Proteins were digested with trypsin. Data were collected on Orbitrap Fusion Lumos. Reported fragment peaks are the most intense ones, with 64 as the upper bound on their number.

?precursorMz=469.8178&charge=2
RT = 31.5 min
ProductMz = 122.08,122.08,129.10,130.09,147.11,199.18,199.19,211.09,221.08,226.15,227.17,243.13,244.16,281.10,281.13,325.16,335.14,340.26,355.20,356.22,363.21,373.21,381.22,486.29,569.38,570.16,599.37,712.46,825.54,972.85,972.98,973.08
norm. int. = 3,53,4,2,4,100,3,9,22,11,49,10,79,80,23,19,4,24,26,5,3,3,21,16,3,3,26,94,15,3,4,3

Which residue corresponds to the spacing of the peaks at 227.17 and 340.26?
A gap of 113.09 fits leucine or isoleucine (L/I), residue mass 113.08.

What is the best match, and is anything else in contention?
IILLLEPK
Confidence: almost certain, 99%
Also possible: none found

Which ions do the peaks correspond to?
y1-H2O (129.10) | y1-NH3 (130.09) | y1 (147.11) | a2 (199.18) | y2-H2O (226.15) | b2 (227.17) | int. LE (243.13) | y2 (244.16) | b3 (340.26) | y3-H2O (355.20) | int. LLE (356.22) | y3 (373.21) | y4 (486.29) | y5 (599.37) | y6 (712.46) | y7 (825.54)

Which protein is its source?
Dynein heavy chain (SS50377_25385, A0A9P8LRZ3), residues 3751 to 3758 (shared; other genes: 1).